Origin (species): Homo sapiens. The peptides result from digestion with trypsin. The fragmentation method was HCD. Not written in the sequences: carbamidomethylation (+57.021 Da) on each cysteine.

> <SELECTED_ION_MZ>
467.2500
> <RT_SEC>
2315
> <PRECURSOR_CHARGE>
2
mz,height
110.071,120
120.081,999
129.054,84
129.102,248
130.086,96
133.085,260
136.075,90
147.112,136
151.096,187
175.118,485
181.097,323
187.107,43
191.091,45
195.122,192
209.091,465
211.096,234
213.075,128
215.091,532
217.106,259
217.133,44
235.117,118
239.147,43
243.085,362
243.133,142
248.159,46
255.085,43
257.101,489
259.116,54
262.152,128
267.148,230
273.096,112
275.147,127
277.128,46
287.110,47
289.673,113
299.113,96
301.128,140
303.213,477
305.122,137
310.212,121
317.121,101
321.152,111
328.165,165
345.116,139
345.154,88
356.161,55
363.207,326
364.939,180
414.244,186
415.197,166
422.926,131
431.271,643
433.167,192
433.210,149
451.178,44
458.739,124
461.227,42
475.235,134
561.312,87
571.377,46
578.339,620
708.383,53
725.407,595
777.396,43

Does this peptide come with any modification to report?
Yes, list cyclisation to pyroglutamate on the N-terminus.

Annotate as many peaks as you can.
175.118 y1 +R
303.213 y2 +K
431.271 y3 +Q
578.339 y4 +F
289.673 y4++
725.407 y5 +F
363.207 y5++
209.091 b2 +[Gln->pyro-Glu]-QP
356.161 b3 +F
414.244 y3-NH3
561.312 y4-NH3
708.383 y5-NH3
181.097 a2
328.165 a3
458.739 p-NH3++
120.081 Imm-F

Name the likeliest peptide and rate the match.
1) [Gln->pyro-Glu]-QPFFQKR | firm, 98%

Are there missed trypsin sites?
n = 1; after K6.

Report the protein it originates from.
Protein SET (SET, Q01105), residues 78 to 84 (shared; other genes: 1).

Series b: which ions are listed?
b2 and b3.

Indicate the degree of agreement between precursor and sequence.
The deviation from the calculated m/z of 467.2507 is -1.5 ppm.